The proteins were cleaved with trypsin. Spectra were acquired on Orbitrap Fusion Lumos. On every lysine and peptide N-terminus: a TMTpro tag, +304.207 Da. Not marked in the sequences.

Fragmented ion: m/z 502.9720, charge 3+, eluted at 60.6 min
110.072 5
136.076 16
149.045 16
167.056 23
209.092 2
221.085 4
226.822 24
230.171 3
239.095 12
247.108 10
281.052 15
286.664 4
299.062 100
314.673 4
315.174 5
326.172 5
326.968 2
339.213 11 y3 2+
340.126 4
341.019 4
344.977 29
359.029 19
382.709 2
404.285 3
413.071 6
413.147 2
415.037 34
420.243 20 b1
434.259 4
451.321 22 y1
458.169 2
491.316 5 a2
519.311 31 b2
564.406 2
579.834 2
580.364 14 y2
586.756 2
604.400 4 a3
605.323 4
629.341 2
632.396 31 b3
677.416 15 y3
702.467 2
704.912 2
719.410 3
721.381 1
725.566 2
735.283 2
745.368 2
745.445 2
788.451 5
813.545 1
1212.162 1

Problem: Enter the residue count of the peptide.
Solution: The peptide is 8 residues long.

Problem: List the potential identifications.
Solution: DVLPTPEK (very strong, 98%)

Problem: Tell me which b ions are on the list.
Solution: b1, b2 and b3.

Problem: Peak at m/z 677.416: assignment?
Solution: m/z 677.416: y3, the last 3 residues (PEK), charge 1+.

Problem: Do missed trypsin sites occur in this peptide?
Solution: Missed sites: 0.